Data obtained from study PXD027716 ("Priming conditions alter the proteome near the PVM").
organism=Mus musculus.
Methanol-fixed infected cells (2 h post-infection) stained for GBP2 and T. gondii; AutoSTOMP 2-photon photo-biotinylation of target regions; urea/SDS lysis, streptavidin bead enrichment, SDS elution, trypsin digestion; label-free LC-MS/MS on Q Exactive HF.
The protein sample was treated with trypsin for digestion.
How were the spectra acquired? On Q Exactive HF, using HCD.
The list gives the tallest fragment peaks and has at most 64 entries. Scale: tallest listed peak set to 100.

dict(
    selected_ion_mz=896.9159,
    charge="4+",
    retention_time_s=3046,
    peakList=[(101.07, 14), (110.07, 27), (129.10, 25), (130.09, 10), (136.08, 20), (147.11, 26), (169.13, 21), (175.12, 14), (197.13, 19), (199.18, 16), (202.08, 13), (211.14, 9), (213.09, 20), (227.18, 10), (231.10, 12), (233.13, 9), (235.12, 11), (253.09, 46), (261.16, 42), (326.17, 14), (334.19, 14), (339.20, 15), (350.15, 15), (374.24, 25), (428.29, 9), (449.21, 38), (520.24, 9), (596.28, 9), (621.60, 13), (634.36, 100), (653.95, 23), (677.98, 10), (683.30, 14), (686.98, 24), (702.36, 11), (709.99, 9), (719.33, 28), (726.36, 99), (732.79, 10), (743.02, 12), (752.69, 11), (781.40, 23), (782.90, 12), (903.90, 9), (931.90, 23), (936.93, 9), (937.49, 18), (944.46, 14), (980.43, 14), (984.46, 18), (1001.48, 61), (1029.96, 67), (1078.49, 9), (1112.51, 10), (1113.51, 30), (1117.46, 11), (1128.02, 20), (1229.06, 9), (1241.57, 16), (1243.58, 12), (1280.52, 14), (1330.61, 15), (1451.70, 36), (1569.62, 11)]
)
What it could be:
1. VPHDPVALEEHFRDDDEGPVSNQGYM(+15.99)PYLNK 99%
Modified residues: oxidation on M26 | Calculated mass: 3583.6314 Da | Mass error: +0.9 ppm | Explained intensity: 58% | Species: Mus musculus
Assigned peaks: 101.07 imm(Q); 110.07 imm(H); 129.10 y1-H2O; 130.09 y1-NH3; 136.08 imm(Y); 147.11 y1; 169.13 a2; 197.13 b2; 202.08 internal SN; 213.09 internal DP; 235.12 internal PH; 253.09 internal HD; 261.16 y2; 334.19 b3; 350.15 internal PHD; 374.24 y3; 449.21 b4; 634.36 y5; 686.98 b18(3+); 719.33 b19(3+); 781.40 y6; 936.93 b16(2+); 944.46 y7; 1001.48 y8; 1029.96 b18(2+); 1078.49 b19(2+); 1112.51 y9-NH3; 1128.02 b20(2+); 1243.58 y10; 1330.61 y11